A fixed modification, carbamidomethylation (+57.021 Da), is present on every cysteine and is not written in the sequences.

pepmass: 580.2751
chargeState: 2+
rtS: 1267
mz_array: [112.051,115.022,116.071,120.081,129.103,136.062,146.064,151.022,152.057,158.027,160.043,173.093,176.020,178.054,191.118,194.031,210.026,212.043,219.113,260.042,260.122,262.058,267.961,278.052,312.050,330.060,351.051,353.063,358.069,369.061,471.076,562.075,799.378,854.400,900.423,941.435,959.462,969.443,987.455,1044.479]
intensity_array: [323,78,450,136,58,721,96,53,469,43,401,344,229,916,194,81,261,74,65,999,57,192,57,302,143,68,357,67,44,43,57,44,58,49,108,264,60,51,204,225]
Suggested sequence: AFSSRSYTSGP - very strong, 99%
Mods: none; Chemical formula: C50H74N14O18; Theoretical neutral mass: 1158.5306 Da; Matched intensity: 27%; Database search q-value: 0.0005; Protein's organism: Homo sapiens; Measured neutral mass: 1158.536 Da; Order not fixed by the main ion series: A1-F2, S4-Y7
Fragment matches: 116.07 is y1 | 120.08 is F immonium | 173.09 is y2 | 191.12 is a2 | 219.11 is b2 | 260.12 is y3 | 799.38 is b7 | 854.40 is y8 | 900.42 is b8 | 941.44 is y9 | 959.46 is a9 | 969.44 is b9-H2O | 987.46 is b9 | 1044.48 is b10

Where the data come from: Sample source (organism): Homo sapiens. Human ileum-derived organoids with doxycycline-inducible NEUROG3 were differentiated into enteroendocrine cells to study prohormone processing. CRISPR-Cas9 knockouts of hormone-processing proteases (PCSK1, PCSK2, PCSK1/PCSK2, CPE, CPB1 and others) were compared with parental and wild-type sibling clones by peptidomics of intracellular lysates and stimulated secretomes, in technical triplicates. The sample: genotype: PCSK2 knockout. Protease for the digest: trypsin. The experiment used Orbitrap Exploris 480 as its mass spectrometer.